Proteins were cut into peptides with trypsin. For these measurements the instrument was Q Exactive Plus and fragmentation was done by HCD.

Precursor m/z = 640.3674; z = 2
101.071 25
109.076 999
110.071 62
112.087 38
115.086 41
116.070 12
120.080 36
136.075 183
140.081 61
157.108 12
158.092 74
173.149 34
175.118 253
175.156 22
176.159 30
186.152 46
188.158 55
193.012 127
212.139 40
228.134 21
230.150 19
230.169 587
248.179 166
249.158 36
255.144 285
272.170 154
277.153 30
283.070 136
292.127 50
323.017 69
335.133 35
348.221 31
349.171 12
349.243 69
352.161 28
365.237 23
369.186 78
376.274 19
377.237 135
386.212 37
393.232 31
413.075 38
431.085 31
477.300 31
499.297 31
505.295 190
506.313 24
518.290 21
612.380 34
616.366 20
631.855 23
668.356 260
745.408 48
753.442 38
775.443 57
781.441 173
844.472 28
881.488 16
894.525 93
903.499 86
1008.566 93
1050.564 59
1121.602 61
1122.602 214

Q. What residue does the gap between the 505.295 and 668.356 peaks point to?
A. The spacing comes out at 163.061. That corresponds to tyrosine (Y), residue mass 163.063.

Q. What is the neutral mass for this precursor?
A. Mass (neutral) 1278.720 Da, computed as (m/z − 1.00728) × 2.

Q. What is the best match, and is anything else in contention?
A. (tmt)-FQYILNPR
Probability: 0.98

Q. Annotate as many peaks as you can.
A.
* 230.169 = tag ion
* 255.144 = y2-NH3
* 668.356 = b3
* 175.118 = y1
* 505.295 = b2
* 136.075 = immonium Y
* 781.441 = b4
* 272.170 = y2
* 377.237 = b1
* 1008.566 = b6
* 894.525 = b5
* 903.499 = y7
* 369.186 = y3-NH3
* 158.092 = y1-NH3
* 349.243 = a1
* 775.443 = y6
* 292.127 = QY internal
* 112.087 = immonium R-NH3
* 753.442 = a4
* 386.212 = y3
* 120.080 = immonium F
* 249.158 = YI-CO internal
* 612.380 = y5
* 499.297 = y4
* 477.300 = a2
* 277.153 = YI internal
* 101.071 = immonium Q
* 631.855 = precursor-NH3 2+
* 228.134 = LN internal
* 157.108 = y1-H2O

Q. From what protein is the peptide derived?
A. Diacylglycerol kinase alpha (Dgka, O88673), residues 393 to 400; number of other genes with the same peptide: 1.